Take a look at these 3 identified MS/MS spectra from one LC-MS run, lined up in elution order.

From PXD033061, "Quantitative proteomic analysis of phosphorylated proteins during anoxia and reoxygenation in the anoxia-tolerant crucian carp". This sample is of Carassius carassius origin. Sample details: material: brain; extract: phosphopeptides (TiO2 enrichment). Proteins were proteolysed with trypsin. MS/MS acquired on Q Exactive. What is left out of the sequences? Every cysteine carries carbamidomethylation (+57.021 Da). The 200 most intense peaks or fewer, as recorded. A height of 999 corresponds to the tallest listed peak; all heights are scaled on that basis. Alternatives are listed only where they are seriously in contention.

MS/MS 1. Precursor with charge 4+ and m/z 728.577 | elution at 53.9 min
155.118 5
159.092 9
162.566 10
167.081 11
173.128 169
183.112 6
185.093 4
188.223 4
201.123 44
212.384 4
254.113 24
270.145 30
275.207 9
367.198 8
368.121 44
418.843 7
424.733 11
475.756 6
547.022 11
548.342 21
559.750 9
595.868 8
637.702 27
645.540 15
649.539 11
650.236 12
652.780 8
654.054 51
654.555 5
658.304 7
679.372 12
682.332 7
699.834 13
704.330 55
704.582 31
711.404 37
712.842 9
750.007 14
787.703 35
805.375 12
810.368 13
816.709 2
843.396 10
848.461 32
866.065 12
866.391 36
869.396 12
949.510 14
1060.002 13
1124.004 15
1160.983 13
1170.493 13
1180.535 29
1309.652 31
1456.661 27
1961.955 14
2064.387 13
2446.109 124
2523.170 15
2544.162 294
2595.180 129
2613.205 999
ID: SIS(ph)PSLEEQNHNADSSWTHYSSVKK
Confidence: very likely
Other possibilities: none close
Peak annotations:
  159.09 W immonium
  167.08 PS-18 internal
  173.13 a2
  183.11 b2-18
  185.09 PS internal
  201.12 b2
  270.15 b3-98
  275.21 y2
  367.20 b4-98
  368.12 b3
  424.73 y7^2+
  548.34 y5
  704.33 y12-17^2+
  711.40 y6
  712.84 y12^2+
  805.38 y14^2+
  848.46 y7
  949.51 y8
  1124.00 y19^2+
  1180.54 y20^2+
  1309.65 y11
  2544.16 y22
  2613.21 y23-98

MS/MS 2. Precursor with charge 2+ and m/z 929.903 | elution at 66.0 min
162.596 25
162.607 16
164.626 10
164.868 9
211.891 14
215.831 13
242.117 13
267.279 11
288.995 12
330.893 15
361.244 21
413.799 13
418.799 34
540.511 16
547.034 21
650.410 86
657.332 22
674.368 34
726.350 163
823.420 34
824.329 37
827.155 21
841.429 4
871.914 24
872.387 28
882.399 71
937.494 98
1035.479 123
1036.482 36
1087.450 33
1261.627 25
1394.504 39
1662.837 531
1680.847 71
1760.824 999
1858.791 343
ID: GISDQRS(ph)PPS(ph)PSELTK
Confidence: very likely
Other possibilities: none close
Peak annotations:
  361.24 y3
  657.33 b6
  674.37 y6
  726.35 b7-98
  824.33 b7
  937.49 y9-98
  1035.48 y9
  1036.48 y9 iso1
  1087.45 b10-98
  1858.79 prec

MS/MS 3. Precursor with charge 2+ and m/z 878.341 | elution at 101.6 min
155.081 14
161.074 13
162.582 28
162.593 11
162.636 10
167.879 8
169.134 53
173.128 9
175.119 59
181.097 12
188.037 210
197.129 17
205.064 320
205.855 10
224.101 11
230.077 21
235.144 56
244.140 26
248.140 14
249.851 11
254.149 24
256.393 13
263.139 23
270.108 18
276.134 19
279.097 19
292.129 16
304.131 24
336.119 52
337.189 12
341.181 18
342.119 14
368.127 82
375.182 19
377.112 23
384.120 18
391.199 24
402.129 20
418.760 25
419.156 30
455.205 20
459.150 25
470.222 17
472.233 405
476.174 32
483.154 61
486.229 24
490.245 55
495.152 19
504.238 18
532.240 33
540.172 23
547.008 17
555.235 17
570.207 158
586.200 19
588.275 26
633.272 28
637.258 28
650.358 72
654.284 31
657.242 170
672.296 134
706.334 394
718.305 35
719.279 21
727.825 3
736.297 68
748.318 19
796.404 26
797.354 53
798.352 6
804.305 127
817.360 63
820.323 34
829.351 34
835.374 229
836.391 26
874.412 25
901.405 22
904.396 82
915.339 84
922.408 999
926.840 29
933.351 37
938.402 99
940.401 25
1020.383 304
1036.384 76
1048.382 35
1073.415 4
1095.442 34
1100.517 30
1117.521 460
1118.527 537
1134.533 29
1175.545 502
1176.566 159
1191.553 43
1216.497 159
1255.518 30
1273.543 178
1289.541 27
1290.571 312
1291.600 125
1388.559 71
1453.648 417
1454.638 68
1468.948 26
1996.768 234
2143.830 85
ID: GM(ox)YDGPVSEFSPMS(ph)R
Confidence: near certain
Other possibilities: none close
Peak annotations:
  155.08 GP internal
  169.13 PV-28 internal
  175.12 y1
  197.13 PV internal
  205.06 b2
  244.14 y2-98
  254.15 GPV internal
  270.11 DGP internal
  279.10 YD internal
  304.13 b3-64
  336.12 YDG internal
  341.18 GPVS internal
  342.12 y2
  368.13 b3
  375.18 y3-98
  419.16 b4-64
  472.23 y4-98
  476.17 b5-64
  483.15 b4
  540.17 b5
  570.21 y4
  588.28 y11-98^2+
  637.26 y11^2+
  657.24 y5
  672.30 b7-64
  706.33 y6-98
  736.30 b7
  804.31 y6
  829.35 prec-98^2+
  835.37 y7-98
  915.34 y7-18
  922.41 y8-98
  933.35 y7
  1020.38 y8
  1118.53 y10-98
  1175.55 y11-98
  1216.50 y10
  1255.52 y11-18
  1273.54 y11
  1290.57 y12-98
  1388.56 y12
  1453.65 y13-98